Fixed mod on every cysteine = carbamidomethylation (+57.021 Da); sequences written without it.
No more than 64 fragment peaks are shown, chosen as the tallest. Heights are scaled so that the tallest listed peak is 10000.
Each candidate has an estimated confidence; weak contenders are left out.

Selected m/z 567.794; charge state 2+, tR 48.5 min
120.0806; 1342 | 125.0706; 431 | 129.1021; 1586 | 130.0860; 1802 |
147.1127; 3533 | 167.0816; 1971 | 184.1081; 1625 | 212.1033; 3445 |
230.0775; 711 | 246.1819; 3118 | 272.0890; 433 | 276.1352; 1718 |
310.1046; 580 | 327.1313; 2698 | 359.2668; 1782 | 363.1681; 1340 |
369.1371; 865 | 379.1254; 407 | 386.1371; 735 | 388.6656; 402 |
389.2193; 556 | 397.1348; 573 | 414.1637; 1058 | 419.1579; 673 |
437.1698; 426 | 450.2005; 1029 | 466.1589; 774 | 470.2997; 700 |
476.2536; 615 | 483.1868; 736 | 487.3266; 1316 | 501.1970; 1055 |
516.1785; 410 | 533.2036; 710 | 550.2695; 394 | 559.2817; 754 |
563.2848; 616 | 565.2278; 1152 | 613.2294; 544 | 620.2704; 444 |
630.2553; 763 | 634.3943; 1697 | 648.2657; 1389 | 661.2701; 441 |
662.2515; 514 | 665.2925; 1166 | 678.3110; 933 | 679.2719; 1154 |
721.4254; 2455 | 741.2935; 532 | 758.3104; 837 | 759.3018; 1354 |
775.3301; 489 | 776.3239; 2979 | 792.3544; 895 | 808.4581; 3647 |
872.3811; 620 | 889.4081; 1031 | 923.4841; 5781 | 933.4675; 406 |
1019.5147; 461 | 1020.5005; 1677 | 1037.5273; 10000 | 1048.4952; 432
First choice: PNDSSFQIVK
Probability correct: 0.99
Could also be: nothing close
Modifications: none | Elemental formula: C50H79N13O17 | Monoisotopic mass: 1133.5717 Da | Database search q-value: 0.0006 | From protein: Arginase-1 (Arg1, Q61176) | Location: 59-68 | Observed mass: 1133.573 Da | Peptide ends: one end was not made by the enzyme | Stretches of unproven order: none
Peak labels: F immonium at 120.0806; y(1)-H2O at 129.1021; y(1)-NH3 at 130.0860; y(1) at 147.1127; a(2) at 184.1081; b(2) at 212.1033; int. ND at 230.0775; y(2) at 246.1819; int. FQ at 276.1352; b(3)-NH3 at 310.1046; b(3) at 327.1313; y(3) at 359.2668; int. SFQ at 363.1681; int. FQI at 389.2193; b(4)-NH3 at 397.1348; b(4) at 414.1637; int. DSSF at 437.1698; int. SSFQ at 450.2005; y(4)-NH3 at 470.2997; int. SFQI at 476.2536; b(5)-H2O at 483.1868; y(4) at 487.3266; b(5) at 501.1970; prec-NH3^2+ at 559.2817; a(6) at 620.2704; b(6)-H2O at 630.2553; y(5) at 634.3943; b(6) at 648.2657; y(6) at 721.4254; b(7)-H2O at 758.3104; b(7)-NH3 at 759.3018; b(7) at 776.3239; y(7) at 808.4581; b(8)-NH3 at 872.3811; b(8) at 889.4081; y(8) at 923.4841; y(9)-H2O at 1019.5147; y(9)-NH3 at 1020.5005; y(9) at 1037.5273

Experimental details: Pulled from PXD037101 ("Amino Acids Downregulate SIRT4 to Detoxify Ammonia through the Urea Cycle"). organism=Mus musculus. Protein digestion was performed with trypsin. The spectra come from Orbitrap Fusion Lumos, and fragmentation was by HCD.